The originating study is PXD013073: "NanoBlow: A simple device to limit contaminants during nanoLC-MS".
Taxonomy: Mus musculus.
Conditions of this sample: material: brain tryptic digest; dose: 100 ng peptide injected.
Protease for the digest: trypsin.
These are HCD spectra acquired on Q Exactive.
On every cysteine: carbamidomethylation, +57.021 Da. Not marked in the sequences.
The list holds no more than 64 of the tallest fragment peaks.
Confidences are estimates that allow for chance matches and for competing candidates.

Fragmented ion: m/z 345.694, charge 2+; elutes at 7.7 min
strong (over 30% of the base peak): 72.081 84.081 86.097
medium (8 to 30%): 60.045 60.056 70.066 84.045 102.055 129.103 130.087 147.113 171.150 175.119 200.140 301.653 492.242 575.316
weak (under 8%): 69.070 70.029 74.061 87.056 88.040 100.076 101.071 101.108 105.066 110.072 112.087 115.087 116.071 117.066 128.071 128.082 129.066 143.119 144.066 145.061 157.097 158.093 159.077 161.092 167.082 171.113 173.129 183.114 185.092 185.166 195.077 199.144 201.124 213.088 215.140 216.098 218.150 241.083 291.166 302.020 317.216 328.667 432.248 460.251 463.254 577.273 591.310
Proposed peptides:
1) VSVNSGK | 45%
2) VVSNSGK | 15%
Neutral mass: 689.373 Da
Matched peaks for the leading candidate:
imm(V) 72.08
imm(K-NH3) 84.08
y1-H2O 129.10
y1 147.11
imm(S) 60.05
y1-NH3 130.09
y6 591.31
imm(N) 87.06
y3 291.17
imm(K) 101.11